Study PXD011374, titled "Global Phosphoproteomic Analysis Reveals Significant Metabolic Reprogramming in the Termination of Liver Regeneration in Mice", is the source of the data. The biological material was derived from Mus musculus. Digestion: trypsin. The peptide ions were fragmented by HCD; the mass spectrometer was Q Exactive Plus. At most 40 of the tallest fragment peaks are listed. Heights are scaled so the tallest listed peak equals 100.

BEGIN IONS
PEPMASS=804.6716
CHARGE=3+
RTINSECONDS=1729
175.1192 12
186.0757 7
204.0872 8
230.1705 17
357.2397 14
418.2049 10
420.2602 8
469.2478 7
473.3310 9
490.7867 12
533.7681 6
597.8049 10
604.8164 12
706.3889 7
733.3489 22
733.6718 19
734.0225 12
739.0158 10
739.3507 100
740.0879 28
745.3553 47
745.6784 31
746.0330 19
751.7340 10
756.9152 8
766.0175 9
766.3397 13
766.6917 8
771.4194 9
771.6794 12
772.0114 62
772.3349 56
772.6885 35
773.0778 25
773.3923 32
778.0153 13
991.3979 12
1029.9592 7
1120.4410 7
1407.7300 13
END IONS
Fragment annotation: {"y1": 175.1192, "tag ion": 230.1705, "b3-H3PO4(2+)": 357.2397, "y4": 418.2049, "b5-H3PO4(2+)": 469.2478, "b6-H3PO4(2+)": 533.7681, "b7-H3PO4(2+)": 597.8049, "parent-H3PO4(3+)": 772.0114, "y9": 991.3979, "y10": 1120.4410}
Best match: [+229.1629]-K[+229.1629]GS[+79.9663]GS[+79.9663]EQEGEEEEGGER (confidence 90%)
Monoisotopic mass: 2410.9933 Da
Precursor error: -0.1 ppm
Matched intensity: 21%
Backbone bonds with an ion: 4 of 16
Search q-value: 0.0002
From protein: RNA polymerase-associated protein CTR9 homolog (Ctr9, Q62018)
Position in protein: 939-955
Species: Mus musculus